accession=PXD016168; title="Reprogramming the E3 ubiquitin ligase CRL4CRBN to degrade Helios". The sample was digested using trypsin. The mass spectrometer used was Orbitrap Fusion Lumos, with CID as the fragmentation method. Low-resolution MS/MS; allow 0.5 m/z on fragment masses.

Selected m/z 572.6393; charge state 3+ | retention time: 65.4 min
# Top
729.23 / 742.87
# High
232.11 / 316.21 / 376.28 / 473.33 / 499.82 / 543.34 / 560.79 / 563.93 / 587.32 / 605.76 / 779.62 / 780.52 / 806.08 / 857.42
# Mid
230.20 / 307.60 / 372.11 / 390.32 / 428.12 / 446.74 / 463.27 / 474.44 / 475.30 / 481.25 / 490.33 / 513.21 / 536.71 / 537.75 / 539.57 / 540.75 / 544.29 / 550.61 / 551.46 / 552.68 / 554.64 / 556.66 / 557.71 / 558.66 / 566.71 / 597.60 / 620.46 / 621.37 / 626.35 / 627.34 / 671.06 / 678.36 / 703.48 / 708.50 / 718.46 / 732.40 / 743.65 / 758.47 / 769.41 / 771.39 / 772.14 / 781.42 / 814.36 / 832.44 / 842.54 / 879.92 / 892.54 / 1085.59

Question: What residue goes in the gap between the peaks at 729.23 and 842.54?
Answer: The peaks are 113.31 apart, matching leucine or isoleucine (L/I) with residue mass 113.08.

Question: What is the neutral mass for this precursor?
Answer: 1714.896 Da; that is (m/z − 1.00728) times 3.

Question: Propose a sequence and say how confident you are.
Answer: [TMT6plex]-ALEWLGADRNEGR [99%]

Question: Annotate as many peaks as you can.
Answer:
232.11 y2 +GR
475.30 y4 +NE
316.21 y5^2 +R
587.32 y10^2
708.50 y12^2 +LE
729.23 b4
842.54 b5 +L
1085.59 b8 +GAD
621.37 b9^2 +R
678.36 b10^2 +N
742.87 b11^2 +E
771.39 b12^2 +G
857.42 y8-NH3
543.34 b3 or b8^2
566.71 p-H2O^3

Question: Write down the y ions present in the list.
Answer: y2, y4, y5, y10 and y12.

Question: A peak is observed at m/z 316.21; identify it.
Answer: Peak at m/z 316.21, assigned y5^2: the last 5 residues (RNEGR), charge 2+.

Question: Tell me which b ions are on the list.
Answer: b4, b5, b8, b9, b10, b11 and b12.

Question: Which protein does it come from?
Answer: Serine/threonine-protein kinase mTOR (MTOR, P42345), residues 152 to 164.